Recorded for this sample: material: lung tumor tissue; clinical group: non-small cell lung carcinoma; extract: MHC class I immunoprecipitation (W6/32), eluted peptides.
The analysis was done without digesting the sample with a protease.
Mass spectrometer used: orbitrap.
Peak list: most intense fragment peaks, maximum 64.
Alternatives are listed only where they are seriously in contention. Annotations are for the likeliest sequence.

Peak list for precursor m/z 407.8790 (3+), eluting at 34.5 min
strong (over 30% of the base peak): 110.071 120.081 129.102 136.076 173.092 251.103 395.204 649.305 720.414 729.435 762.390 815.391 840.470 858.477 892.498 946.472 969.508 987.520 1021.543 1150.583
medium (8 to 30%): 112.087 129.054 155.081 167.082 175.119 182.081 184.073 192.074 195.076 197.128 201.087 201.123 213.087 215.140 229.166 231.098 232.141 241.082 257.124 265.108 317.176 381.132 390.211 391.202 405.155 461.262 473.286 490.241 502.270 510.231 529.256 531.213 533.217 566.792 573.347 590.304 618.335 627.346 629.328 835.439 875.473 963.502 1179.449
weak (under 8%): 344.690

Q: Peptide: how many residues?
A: Number of residues: 10.

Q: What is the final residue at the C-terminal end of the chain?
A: Y (tyrosine).

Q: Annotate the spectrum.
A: 182.08: y1, 395.20: y3, 510.23: y4, 390.21: y6++, 892.50: y7, 1021.54: y8, 1150.58: y9, 201.09: b2, 649.31: y5-NH3, 762.39: y6-NH3, 875.47: y7-NH3, 502.27: y8-H2O++, 566.79: y9-H2O++, 173.09: a2, 112.09: immonium R-NH3, 136.08: immonium Y

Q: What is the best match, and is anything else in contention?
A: AEELIRDGRY, probability 0.99

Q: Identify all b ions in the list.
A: b2.